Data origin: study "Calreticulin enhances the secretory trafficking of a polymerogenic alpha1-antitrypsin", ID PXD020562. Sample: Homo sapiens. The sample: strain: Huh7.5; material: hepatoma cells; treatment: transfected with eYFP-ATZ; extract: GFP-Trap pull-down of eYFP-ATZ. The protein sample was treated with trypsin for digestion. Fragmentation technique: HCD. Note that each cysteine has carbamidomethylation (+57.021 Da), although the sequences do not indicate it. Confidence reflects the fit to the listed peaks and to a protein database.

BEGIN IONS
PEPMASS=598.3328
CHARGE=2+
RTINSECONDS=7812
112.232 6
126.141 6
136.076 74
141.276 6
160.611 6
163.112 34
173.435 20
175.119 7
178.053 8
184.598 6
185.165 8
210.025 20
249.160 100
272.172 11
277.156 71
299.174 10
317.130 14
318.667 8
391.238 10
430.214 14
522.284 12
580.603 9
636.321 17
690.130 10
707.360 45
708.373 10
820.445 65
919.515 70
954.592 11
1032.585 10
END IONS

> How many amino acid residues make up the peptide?
It has 10 residues.

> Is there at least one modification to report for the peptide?
No, none to report.

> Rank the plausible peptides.
YLVLANMLMK (confidence 99%)

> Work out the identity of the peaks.
imm(Y) 136.076
a2 249.160
b2 277.156
LAN internal 299.174
ANM internal 317.130
y5^2 318.667
y3 391.238
LANM internal 430.214
y4 522.284
y5 636.321
y6 707.360
y7 820.445
y8 919.515
y9 1032.585

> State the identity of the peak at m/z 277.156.
What appears at m/z 277.156 is b2, namely the first 2 residues (YL), charge 1+.

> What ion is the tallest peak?
The ion at m/z 249.160 is a2, corresponding to the first 2 residues (YL), charge 1+, minus CO.